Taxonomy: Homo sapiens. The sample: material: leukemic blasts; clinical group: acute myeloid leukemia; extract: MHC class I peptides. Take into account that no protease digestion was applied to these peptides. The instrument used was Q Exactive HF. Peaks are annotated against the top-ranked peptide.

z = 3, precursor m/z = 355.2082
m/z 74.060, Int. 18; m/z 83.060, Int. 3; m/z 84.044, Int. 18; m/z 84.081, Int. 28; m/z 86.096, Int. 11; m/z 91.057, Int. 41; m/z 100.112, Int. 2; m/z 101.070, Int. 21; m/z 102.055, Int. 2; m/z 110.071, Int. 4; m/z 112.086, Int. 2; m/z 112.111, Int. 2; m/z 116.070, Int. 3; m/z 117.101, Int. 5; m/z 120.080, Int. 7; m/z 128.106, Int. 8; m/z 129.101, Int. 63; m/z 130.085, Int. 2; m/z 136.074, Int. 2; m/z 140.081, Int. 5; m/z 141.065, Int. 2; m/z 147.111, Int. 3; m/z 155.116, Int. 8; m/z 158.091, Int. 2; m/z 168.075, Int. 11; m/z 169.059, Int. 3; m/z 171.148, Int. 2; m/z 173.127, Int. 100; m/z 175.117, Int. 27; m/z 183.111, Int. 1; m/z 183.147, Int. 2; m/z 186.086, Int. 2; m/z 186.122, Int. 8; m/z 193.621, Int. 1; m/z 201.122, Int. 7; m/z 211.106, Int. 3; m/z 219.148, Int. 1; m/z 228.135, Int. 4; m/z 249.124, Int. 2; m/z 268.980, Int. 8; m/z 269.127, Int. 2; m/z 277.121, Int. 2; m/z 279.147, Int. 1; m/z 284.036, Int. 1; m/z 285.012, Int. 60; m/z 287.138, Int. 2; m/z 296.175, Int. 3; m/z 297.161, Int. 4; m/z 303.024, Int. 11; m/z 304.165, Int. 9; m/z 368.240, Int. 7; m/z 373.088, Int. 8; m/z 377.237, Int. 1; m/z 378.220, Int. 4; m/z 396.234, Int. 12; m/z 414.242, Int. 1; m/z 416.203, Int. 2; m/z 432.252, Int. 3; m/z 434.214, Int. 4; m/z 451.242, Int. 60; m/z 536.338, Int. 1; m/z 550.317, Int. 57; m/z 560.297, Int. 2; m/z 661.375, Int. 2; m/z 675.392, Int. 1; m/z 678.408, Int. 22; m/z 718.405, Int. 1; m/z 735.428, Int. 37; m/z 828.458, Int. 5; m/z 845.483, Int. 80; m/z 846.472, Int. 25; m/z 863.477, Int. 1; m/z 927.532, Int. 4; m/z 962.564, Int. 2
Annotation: {"74.060": "a1", "84.044": "Imm-E-H2O", "84.081": "Imm-K-NH3", "101.070": "Imm-Q", "102.055": "Imm-E", "112.086": "Imm-R-NH3", "120.080": "Imm-F", "158.091": "y1-NH3", "173.127": "a2", "175.117": "y1", "183.111": "b2-H2O", "201.122": "b2", "228.135": "internal-VQ", "249.124": "internal-FE-CO", "277.121": "internal-FE", "287.138": "y2-NH3", "304.165": "y2", "432.252": "y7++", "434.214": "y3-NH3", "451.242": "y3", "550.317": "y4", "661.375": "y5-NH3", "678.408": "y5", "718.405": "y6-NH3", "735.428": "y6", "845.483": "y7-H2O", "846.472": "y7-NH3", "863.477": "y7", "962.564": "y8"}
Interpretation: TVQGKVFER
Posterior probability: 99%
PTMs: none | Elemental formula: C47H78N14O14 | Calculated mass: 1062.5822 Da | Mass error: +19.3 ppm | Intensity explained: 62% | Species: Homo sapiens | Order taken from the database: none